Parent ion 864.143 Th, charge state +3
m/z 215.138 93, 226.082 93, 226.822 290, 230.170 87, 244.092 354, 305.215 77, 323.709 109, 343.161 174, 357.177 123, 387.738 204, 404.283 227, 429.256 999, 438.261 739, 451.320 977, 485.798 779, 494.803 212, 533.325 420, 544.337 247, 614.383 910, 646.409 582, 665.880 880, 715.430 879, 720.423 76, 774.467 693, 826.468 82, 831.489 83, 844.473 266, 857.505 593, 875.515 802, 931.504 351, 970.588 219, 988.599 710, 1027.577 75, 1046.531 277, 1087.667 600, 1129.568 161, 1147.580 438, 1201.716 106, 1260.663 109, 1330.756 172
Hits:
1. (tmtpro)-VELQTLVNEITDSETYK(tmtpro) [99%]
Mods: a TMTpro tag on the N-terminus and a TMTpro tag on K17
Formula: C102[13C]14H190N22[15N]4O39
Theoretical neutral mass: 2589.4035 Da
Explained intensity: 69%
Cleavages seen: 16 of 16
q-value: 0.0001
Measured neutral mass: 2589.407 Da
Annotated peaks:
- 451.320: y1
- 614.383: y2
- 715.430: y3
- 875.515: b5
- 988.599: b6
- 774.467: b4
- 1087.667: b7
- 857.505: b5-H2O
- 646.409: b3
- 1147.580: y7
- 533.325: b2
- 244.092: NE internal
- 931.504: y5
- 1046.531: y6
- 844.473: y4
- 404.283: b1
- 970.588: b6-H2O
- 343.161: VNE internal
- 1330.756: b9
- 1129.568: y7-H2O
- 357.177: NEI internal
- 1260.663: y8
- 1201.716: b8
- 226.082: NE-H2O internal
- 215.138: TL internal
- 826.468: y4-H2O
- 305.215: whole tag

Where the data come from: Peptides were generated by digestion with trypsin. Source instrument: Orbitrap Fusion Lumos.